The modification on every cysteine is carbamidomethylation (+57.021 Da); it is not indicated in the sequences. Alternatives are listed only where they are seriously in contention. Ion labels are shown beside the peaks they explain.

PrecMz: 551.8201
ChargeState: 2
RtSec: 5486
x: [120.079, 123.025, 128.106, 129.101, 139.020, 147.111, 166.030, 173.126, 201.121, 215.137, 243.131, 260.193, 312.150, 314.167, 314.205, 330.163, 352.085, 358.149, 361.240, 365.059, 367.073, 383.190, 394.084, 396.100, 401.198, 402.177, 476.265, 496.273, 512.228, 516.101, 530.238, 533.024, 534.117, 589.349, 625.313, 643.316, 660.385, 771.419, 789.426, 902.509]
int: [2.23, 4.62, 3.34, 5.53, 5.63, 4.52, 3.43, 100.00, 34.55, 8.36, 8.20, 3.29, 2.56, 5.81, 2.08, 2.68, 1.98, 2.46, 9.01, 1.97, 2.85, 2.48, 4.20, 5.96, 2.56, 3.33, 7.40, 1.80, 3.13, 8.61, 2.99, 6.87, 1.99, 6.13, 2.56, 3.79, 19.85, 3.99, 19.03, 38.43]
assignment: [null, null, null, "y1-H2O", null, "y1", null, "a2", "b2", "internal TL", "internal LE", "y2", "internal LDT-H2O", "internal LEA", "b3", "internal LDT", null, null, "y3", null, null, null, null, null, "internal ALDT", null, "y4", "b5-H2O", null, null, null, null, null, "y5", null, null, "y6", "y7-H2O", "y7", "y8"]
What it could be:
* TVLEALDTLK (high, 99%)
Error: -2.3 ppm | Share of listed intensity explained: 79% | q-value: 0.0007 | Stretches of unproven order: T1-V2

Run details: Recorded for this sample: organism: Nicotiana benthamiana. Enzyme: trypsin. Recorded with HCD fragmentation (instrument: Orbitrap Exploris 480).